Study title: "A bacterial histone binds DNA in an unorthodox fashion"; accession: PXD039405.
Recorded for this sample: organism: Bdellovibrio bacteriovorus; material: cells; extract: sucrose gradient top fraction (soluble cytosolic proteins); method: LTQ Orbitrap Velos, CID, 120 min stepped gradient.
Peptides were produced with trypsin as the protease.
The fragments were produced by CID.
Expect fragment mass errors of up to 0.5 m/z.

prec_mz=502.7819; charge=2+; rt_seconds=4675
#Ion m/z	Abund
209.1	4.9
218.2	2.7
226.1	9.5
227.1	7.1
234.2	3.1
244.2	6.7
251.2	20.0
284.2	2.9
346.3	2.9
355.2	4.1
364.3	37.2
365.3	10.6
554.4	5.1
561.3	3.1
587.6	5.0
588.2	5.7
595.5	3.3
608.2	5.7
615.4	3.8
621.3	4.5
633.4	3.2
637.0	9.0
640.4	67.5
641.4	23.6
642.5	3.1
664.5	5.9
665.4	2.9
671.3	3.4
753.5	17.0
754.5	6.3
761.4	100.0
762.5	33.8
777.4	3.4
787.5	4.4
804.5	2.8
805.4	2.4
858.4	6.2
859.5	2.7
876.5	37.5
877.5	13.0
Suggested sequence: KDPWLFAK
How sure: firm
Close rivals: nothing close
Mods: none
Calculated mass: 1003.5491 Da
Error: +0.1 ppm
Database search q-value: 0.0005
Protein match: Transglycosylase SLT domain-containing protein (B9G79_05610, A0A1Z3N6Q1)
Position in protein: 177-184
Protein's organism: Bdellovibrio bacteriovorus
Peak identities:
761.4 y6
640.4 b5
876.5 y7
762.5 y6 isotope
641.4 b5 isotope
877.5 y7 isotope
226.1 b2-H2O
244.2 b2
664.5 y5
787.5 b6
665.4 y5 isotope
218.2 y2